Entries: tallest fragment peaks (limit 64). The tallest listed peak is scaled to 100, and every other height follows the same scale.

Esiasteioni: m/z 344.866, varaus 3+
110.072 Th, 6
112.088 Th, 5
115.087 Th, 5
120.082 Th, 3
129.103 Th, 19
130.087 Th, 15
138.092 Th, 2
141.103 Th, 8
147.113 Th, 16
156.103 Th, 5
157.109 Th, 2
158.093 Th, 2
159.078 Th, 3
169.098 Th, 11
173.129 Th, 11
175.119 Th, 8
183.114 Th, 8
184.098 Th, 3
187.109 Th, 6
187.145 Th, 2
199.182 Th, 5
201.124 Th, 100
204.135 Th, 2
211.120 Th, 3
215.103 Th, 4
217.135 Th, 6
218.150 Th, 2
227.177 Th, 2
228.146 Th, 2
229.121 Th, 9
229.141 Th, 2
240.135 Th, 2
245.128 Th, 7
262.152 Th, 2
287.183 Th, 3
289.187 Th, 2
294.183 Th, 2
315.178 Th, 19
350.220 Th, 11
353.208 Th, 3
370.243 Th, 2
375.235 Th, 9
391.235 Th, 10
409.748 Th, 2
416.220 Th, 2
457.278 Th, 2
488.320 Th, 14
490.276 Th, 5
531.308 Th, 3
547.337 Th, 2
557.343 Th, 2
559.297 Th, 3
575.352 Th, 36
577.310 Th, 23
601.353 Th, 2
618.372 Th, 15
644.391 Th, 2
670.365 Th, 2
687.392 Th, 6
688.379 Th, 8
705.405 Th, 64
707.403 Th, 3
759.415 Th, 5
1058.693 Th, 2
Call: VDLSARPFK, secure
Mods: none; Chemical formula: C47H77N13O13; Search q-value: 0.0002; Measured neutral mass: 1031.576 Da; Order not shown by the fragments: V1-D2
Ions assigned:
ion	m/z
y1	147.113
y2	294.183
y3	391.235
y4	547.337
y5	618.372
y6	705.405
y6++	353.208
y7++	409.748
b2	215.103
y1-H2O	129.103
y1-NH3	130.087
y6-H2O	687.392
y6-NH3	688.379
a2	187.109
int SAR	315.178
immonium R-NH3	112.088
immonium F	120.082

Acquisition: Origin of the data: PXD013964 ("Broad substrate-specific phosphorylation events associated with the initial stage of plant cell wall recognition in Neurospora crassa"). The biological source of the sample is Neurospora crassa. Sample conditions: strain: FGSC 2489; genotype: wild type; medium: Vogel's salts, pre-grown on 2% sucrose; treatment: cellobiose; dose: 0.5%; time: 2 minute. The proteins were cleaved with trypsin. Analysis was carried out on Q Exactive.